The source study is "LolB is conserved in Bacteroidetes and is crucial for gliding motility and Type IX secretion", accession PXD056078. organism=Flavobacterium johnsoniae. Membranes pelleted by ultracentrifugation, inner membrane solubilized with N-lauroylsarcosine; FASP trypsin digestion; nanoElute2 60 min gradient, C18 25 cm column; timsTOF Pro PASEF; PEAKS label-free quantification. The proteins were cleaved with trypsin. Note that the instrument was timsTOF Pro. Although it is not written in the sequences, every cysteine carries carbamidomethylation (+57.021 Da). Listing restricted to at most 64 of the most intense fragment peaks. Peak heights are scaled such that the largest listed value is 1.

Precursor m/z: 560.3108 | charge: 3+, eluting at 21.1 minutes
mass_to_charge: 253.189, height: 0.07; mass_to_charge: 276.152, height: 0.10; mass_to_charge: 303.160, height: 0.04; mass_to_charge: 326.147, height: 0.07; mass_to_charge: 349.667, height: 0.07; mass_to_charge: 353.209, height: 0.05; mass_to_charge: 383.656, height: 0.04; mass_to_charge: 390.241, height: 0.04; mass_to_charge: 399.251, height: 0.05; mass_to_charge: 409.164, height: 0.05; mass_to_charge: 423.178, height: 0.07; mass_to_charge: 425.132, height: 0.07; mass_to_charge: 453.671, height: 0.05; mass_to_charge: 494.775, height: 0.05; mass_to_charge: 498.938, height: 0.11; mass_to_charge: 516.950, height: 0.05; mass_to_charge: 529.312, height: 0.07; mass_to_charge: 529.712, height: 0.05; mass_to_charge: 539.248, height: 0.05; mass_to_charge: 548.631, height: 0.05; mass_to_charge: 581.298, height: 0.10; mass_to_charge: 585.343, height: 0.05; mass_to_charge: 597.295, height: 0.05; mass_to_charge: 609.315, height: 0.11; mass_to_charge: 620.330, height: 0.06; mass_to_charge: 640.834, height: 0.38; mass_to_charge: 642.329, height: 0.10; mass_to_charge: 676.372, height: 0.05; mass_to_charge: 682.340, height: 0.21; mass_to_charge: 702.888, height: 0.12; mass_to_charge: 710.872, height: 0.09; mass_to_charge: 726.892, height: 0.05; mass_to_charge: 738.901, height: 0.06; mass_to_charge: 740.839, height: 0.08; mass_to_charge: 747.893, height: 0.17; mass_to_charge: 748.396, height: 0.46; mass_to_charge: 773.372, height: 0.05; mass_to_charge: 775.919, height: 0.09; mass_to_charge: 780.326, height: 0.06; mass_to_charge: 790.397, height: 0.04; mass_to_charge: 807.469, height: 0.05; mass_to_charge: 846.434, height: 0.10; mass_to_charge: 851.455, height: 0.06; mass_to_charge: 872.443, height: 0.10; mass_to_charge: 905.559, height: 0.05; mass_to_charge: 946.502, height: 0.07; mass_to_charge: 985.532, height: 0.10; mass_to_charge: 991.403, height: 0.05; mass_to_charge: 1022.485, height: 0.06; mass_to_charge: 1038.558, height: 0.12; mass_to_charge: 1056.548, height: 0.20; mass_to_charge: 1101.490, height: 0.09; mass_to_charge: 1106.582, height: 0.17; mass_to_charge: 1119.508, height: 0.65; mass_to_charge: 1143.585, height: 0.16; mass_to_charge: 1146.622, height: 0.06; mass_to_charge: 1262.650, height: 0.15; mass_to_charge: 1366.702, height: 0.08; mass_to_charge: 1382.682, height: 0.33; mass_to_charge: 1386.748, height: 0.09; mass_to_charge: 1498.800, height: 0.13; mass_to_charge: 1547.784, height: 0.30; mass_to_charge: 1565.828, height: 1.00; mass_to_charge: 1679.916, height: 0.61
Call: LALTHSALVH[Oxidation]KTDEK (confidence 0.90)
Modifications: oxidation on H10 | Calculated mass: 1677.9050 Da | Bond coverage: 10 of 14 | Protein match: Large ribosomal subunit protein bL35 (rpmI, A5FP03) | Protein positions: 42-56 | Observed mass: 1677.911 Da | Residues the ladder does not order: L3-T4, K11-D13, E14-K15
Peak labels:
y2: 276.152
y5: 620.330
y6: 773.372
y7: 872.443
y8: 985.532
y9: 1056.548
y10: 1143.585
y11++: 640.834
y13++: 747.893
y14: 1565.828
b8: 807.469
y9-H2O: 1038.558
y11-H2O: 1262.650
y12-H2O++: 682.340
y13-H2O++: 738.901
b7-H2O: 676.372
b11-H2O++: 585.343
b13-NH3: 1386.748
int. THS: 326.147